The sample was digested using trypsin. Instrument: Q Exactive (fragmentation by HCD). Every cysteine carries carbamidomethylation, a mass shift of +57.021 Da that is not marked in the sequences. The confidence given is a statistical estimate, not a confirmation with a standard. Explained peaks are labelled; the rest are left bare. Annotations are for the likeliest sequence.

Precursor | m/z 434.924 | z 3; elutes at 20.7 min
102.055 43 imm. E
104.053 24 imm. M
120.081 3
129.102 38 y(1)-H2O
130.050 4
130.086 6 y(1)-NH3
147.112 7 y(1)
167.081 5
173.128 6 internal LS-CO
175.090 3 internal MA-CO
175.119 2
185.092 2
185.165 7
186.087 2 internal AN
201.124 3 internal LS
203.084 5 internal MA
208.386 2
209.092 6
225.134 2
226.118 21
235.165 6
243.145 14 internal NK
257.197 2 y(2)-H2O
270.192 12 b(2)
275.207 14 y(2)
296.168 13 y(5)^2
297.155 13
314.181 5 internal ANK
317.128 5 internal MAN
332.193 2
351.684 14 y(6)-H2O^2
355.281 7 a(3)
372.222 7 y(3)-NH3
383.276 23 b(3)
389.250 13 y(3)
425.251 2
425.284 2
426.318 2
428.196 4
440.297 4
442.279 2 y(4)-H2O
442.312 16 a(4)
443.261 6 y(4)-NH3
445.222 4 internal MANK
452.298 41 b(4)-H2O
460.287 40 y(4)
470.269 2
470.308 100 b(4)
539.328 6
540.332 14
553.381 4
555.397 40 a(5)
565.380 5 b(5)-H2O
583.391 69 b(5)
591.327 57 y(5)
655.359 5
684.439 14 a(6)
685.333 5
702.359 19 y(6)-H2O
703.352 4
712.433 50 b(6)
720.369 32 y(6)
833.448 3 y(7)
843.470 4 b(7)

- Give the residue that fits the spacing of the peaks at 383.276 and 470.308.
  Observed 87.032, residue mass 87.032, matched to serine (S).

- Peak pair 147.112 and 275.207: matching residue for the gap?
  The gap is 128.095, which matches lysine (K), residue mass 128.095.

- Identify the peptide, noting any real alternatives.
  RLLSLEMANKK
Chance of being right: 0.99

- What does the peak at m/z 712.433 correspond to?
  The peak at m/z 712.433 is b(6): the first 6 residues (RLLSLE), charge 1+.